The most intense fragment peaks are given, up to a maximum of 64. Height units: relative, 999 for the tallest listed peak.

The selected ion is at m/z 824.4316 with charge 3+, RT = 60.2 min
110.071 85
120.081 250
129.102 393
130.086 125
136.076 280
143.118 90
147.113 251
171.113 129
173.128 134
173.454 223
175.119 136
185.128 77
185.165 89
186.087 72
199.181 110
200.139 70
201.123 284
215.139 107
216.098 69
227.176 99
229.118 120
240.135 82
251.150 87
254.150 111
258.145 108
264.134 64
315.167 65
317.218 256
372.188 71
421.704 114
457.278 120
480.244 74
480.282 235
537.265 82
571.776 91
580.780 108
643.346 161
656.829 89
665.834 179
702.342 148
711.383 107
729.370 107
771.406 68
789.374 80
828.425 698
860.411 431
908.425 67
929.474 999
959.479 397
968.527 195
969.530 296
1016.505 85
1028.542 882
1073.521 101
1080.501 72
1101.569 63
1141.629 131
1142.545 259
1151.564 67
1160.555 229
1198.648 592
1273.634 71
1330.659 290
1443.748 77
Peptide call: KASSDNVSAVGGSLGIVTGQYYGLK
Confidence: firm
Not ruled out: none close
Mods: none
Molecular formula: C108H175N29O37
Monoisotopic mass: 2470.2704 Da
Precursor mass error: +1.1 ppm
Intensity explained: 77%
Bonds covered: 18 of 24
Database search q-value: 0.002
Protein: Porin (SMUL_3013, A0AA86DZD5)
Organism: Sulfurospirillum multivorans
Peptide ends: one end was not made by the enzyme
Labelled peaks:
* 129.102 = y1-H2O
* 130.086 = y1-NH3
* 136.076 = immonium Y
* 143.118 = internal-AV-CO
* 147.113 = y1
* 171.113 = internal-AV
* 173.128 = internal-SL-CO
* 186.087 = internal-GQ
* 200.139 = b2
* 201.123 = internal-SL
* 240.135 = internal-VSA-H2O
* 258.145 = internal-VSA
* 315.167 = internal-SAVG
* 317.218 = y3
* 372.188 = internal-NVSA
* 421.704 = b9-H2O++
* 480.244 = b10++
* 480.282 = y4
* 537.265 = b12++
* 571.776 = b13-H2O++
* 580.780 = b13++
* 643.346 = y5
* 656.829 = b15-H2O++
* 665.834 = b15++
* 702.342 = b7
* 771.406 = y6
* 789.374 = b8
* 828.425 = y7
* 860.411 = b9
* 929.474 = y8
* 959.479 = b10
* 1016.505 = b11
* 1028.542 = y9
* 1073.521 = b12
* 1141.629 = y10
* 1142.545 = b13-H2O
* 1160.555 = b13
* 1198.648 = y11
* 1273.634 = b14
* 1330.659 = b15
* 1443.748 = b16

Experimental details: The study's record names Sulfurospirillum multivorans and Sulfurospirillum cavolei NBRC 109482. Proteomics of Sulfurospirillum multivorans and Sulfurospirillum cavolei to study fermentative hydrogen production. Cells were grown on pyruvate alone (fermentation) or pyruvate with fumarate as electron acceptor (respiration), and their proteomes were compared to identify the hydrogenase and enzymes involved in fermentation. The sample: material: cells; extract: crude extract, short SDS gel cleanup. Protease used: trypsin. The mass spectrometer used was Orbitrap Fusion, with HCD as the fragmentation method.